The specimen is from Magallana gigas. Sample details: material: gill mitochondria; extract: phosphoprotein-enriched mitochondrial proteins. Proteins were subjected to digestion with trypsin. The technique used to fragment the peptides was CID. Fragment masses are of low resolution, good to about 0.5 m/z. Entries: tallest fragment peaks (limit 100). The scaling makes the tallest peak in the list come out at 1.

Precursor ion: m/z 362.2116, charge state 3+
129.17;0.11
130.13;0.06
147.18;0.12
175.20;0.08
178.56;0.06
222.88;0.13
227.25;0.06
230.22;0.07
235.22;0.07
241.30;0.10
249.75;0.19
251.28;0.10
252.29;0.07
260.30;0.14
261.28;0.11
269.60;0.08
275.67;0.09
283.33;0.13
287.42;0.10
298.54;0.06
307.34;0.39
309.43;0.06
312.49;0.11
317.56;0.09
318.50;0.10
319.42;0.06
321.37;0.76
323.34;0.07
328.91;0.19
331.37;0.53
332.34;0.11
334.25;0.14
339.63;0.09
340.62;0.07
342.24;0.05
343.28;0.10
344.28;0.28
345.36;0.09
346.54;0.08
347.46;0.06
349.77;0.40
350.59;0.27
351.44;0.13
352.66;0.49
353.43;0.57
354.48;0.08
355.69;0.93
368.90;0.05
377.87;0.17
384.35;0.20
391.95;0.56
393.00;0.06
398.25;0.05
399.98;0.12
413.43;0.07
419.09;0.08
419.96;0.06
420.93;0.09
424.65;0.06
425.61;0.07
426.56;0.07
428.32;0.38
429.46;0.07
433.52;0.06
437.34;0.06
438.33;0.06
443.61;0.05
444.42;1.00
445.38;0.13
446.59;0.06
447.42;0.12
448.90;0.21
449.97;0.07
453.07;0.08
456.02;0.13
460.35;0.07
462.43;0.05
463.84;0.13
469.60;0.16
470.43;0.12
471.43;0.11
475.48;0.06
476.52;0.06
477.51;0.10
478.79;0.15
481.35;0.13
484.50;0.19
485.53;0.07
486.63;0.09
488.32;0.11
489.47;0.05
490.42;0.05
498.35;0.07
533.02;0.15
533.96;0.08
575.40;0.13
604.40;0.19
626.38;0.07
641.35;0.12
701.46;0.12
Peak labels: {"147.18": "y1", "260.30": "y2", "331.37": "y3", "444.42": "y4", "604.40": "y5", "701.46": "y6", "399.98": "y7(2+)", "428.32": "y8(2+)", "478.79": "y9(2+)", "230.22": "b2", "384.35": "b4", "481.35": "b5", "241.30": "b5(2+)", "641.35": "b6", "321.37": "b6(2+)", "377.87": "b7(2+)", "129.17": "y1-18", "445.38": "y4 iso1"}
Peptide matches:
- KTGPPC[+57.0215]IALK: very strong, 99%
Modified residues: carbamidomethylation on C6 | Monoisotopic mass: 1083.6111 Da | Precursor mass error: +1.8 ppm | Intensity explained: 30% | Bonds covered: 9 of 9 | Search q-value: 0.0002 | Neutral mass: 1083.613 Da